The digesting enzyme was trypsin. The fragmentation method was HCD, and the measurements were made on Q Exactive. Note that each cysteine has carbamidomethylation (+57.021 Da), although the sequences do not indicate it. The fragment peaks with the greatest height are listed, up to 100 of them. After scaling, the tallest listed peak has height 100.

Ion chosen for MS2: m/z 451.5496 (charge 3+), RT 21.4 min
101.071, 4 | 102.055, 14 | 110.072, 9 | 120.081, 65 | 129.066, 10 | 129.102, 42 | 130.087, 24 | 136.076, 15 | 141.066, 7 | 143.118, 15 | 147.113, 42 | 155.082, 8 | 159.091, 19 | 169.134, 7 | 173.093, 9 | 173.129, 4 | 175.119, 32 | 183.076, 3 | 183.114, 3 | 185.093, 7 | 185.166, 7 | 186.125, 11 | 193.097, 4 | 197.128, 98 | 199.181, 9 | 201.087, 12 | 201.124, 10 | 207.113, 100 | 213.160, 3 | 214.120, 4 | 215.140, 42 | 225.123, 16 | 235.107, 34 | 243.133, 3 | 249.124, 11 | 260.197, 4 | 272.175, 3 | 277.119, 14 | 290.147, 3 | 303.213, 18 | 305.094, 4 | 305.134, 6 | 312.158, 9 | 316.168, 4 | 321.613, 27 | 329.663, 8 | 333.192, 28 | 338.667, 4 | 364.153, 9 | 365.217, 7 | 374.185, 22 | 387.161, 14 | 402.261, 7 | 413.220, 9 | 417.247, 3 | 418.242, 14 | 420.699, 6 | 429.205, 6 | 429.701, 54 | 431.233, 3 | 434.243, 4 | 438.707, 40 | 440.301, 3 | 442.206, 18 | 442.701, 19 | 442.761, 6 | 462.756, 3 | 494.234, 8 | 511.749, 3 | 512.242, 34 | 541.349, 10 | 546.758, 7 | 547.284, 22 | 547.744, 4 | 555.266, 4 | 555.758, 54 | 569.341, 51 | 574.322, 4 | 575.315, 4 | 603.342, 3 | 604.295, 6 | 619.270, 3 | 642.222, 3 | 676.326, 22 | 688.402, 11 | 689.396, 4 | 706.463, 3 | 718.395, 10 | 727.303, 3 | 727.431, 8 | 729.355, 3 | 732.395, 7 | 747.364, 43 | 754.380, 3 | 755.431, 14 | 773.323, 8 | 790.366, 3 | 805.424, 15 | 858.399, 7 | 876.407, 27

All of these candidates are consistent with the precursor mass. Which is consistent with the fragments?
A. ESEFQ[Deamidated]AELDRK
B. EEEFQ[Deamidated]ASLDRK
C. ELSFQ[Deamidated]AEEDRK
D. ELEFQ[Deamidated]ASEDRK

C, i.e. ELSFQ[Deamidated]AEEDRK. The b and y ion matches total 3 for A, 4 for B, 13 for C and 6 for D.

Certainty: confident
Peaks accounted for: 120.08 imm F; 555.76 y9++; 429.70 y7-H2O++; 747.36 y6+; 215.14 a2+; 147.11 y1+; 129.10 y1-H2O+; 438.71 y7++; 512.24 y8++; 876.41 y7+; 130.09 y1-NH3+; 374.19 y6++; 676.33 y5+; 547.28 y4+; 303.21 y2+; 225.12 b2-H2O+; 102.06 a1+; 418.24 y3+; 364.15 internal SFQ[Deamidated]; 312.16 b3-H2O+; 329.66 y5-H2O++; 546.76 y9-H2O++; 858.40 y7-H2O+; 338.67 y5++; 243.13 b2+; 729.36 y6-H2O+